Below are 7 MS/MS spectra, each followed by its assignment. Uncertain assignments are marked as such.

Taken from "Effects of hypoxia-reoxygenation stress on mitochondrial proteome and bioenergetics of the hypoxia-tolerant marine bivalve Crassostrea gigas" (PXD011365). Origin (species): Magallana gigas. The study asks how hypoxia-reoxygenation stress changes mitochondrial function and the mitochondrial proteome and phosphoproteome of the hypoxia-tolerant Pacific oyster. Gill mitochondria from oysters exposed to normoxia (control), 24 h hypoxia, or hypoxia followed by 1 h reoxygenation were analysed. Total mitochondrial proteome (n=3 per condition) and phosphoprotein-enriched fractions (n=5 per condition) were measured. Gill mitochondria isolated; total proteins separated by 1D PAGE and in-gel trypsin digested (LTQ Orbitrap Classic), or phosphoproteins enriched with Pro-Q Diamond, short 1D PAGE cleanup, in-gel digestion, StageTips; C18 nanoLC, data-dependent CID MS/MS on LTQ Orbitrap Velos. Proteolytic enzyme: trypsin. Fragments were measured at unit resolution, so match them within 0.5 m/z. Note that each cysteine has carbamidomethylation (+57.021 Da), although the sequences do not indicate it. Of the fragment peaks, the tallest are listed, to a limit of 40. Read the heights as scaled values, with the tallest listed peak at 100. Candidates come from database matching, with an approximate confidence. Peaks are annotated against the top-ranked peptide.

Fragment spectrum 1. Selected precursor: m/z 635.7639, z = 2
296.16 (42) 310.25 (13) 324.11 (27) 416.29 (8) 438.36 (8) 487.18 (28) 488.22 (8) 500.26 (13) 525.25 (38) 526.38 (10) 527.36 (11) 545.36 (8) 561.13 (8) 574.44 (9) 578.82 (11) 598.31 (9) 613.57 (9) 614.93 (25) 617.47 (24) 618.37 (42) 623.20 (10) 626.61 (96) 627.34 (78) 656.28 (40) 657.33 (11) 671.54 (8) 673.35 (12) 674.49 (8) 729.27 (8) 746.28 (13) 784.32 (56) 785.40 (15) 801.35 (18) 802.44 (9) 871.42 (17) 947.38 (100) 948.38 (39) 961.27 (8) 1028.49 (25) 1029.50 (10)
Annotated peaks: 310.25 (y2), 438.36 (y3), 525.25 (y4), 656.28 (y5), 784.32 (y6), 947.38 (y7), 324.11 (b2), 487.18 (b3), 746.28 (b5), 961.27 (b7), 729.27 (b5-17), 296.16 (a2), 626.61 (precursor-18^2), 488.22 (b3 isotope), 526.38 (y4 isotope), 657.33 (y5 isotope), 785.40 (y6 isotope), 948.38 (y7 isotope)
Proposed sequence: CYYQMSQYK (99%)
Chemical formula: C56H79N13O17S2
Backbone bonds with an ion: 6 of 8

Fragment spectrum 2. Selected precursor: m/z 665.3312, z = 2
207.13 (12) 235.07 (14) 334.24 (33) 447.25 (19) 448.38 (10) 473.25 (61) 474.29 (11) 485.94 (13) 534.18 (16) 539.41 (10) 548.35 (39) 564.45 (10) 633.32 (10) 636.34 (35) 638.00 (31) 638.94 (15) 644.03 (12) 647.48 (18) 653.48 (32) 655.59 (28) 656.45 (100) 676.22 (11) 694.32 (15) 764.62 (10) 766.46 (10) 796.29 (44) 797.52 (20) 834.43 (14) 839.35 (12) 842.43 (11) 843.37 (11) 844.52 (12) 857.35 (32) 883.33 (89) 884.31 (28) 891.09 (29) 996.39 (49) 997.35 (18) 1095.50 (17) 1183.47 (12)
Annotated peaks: 473.25 (y4), 636.34 (y5), 796.29 (y6), 883.33 (y7), 996.39 (y8), 1095.50 (y9), 548.35 (y9^2), 235.07 (b2), 334.24 (b3), 447.25 (b4), 534.18 (b5), 694.32 (b6), 857.35 (b7), 1183.47 (b10), 539.41 (y9-18^2), 676.22 (b6-18), 839.35 (b7-18), 207.13 (a2), 656.45 (precursor-18^2), 474.29 (y4 isotope), 884.31 (y7 isotope), 997.35 (y8 isotope)
Proposed sequence: SFVLSCYPQTK (99%)
Chemical formula: C60H92N14O18S
Backbone bonds with an ion: 7 of 10

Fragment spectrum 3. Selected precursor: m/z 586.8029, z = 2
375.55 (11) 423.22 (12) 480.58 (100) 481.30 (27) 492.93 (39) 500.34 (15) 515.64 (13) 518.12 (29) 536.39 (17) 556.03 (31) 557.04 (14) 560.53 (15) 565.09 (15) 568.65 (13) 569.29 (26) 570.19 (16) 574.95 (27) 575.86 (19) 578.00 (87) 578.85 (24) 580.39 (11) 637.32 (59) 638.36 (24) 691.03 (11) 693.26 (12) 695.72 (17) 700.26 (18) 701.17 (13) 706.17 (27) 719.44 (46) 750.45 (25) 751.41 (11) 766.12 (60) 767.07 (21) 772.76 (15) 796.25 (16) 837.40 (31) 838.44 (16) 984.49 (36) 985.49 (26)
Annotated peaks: 637.32 (y5), 750.45 (y6), 837.40 (y7), 984.49 (y8), 492.93 (y8^2), 423.22 (b4 or y3-18), 536.39 (y9^2 or b5), 578.00 (precursor-18^2), 638.36 (y5 isotope), 751.41 (y6 isotope), 838.44 (y7 isotope), 985.49 (y8 isotope)
Proposed sequence: TSFSIPVMYK (90%)
Chemical formula: C55H85N11O15S
Backbone bonds with an ion: 4 of 9
Source protein: Integrin alpha first immunoglubulin-like domain-containing protein (A0A8W8MF58)
Taxon: Magallana gigas

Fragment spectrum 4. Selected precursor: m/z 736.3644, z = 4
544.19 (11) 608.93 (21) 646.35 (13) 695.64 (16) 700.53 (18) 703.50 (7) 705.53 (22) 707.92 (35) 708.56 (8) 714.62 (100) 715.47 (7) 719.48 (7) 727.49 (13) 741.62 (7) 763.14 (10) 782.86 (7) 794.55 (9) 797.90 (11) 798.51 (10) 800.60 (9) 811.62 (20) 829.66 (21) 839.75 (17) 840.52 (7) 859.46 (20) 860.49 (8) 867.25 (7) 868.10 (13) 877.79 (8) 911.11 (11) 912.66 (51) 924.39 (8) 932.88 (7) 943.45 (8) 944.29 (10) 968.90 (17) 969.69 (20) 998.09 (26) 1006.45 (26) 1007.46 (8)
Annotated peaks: 544.19 (y4), 859.46 (y7), 1006.45 (y8), 741.62 (b14^2), 797.90 (b15^2), 912.66 (b17^2), 968.90 (b18^2), 932.88 (b25^3), 860.49 (y7 isotope), 1007.46 (y8 isotope)
Proposed sequence: SSHPIATPVHNPDQINDLFDSISYFK (90%)
Chemical formula: C133H196N34O42
Backbone bonds with an ion: 7 of 25

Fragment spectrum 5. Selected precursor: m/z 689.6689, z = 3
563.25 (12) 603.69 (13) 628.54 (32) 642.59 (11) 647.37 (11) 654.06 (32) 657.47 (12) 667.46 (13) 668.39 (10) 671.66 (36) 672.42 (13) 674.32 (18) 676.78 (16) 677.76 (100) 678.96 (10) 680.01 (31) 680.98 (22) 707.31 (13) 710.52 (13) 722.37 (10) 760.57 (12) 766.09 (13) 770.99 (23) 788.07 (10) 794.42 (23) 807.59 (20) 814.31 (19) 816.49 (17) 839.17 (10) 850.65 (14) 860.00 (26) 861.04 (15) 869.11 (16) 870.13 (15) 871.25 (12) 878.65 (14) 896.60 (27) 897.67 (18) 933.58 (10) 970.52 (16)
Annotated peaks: 707.31 (y7), 794.42 (y8), 869.11 (b16^2), 628.54 (b11-18^2)
Proposed sequence: FYSPSNSYITLSTSTSSPK (60%)

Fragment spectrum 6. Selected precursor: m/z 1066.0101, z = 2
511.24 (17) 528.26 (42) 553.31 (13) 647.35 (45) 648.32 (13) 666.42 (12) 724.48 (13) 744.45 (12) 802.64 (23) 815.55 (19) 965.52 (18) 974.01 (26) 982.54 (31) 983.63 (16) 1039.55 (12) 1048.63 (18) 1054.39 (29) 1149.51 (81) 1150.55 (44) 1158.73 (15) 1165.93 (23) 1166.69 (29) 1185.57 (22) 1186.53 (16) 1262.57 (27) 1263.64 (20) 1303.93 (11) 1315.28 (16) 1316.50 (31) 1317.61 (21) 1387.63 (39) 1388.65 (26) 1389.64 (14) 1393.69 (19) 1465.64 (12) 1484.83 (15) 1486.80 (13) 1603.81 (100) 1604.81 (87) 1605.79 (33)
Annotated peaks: 647.35 (y5), 1149.51 (y10), 1262.57 (y11), 1393.69 (y12), 1603.81 (y14), 802.64 (y14^2), 528.26 (b5), 982.54 (b9), 1039.55 (b10), 1484.83 (b14), 511.24 (b5-17), 965.52 (b9-17), 648.32 (y5 isotope), 983.63 (b9 isotope), 1150.55 (y10 isotope), 1263.64 (y11 isotope), 1604.81 (y14 isotope)
Proposed sequence: NADNIPLMIGNM(+15.99)AIGNWDR (90%)
Chemical formula: C90H143N27O29S2
Backbone bonds with an ion: 6 of 18

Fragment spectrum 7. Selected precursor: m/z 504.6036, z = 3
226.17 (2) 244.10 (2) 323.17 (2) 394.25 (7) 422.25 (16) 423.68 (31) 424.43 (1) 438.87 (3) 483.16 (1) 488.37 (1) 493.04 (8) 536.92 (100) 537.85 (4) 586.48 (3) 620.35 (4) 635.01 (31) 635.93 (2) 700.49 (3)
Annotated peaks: 438.87 (y7^2), 586.48 (y10^2), 635.01 (y11^2), 423.68 (y11^3), 536.92 (b5 or y9^2)
Proposed sequence: ENPVPVPSVFDRR (90%)
Chemical formula: C67H106N20O20
Backbone bonds with an ion: 3 of 12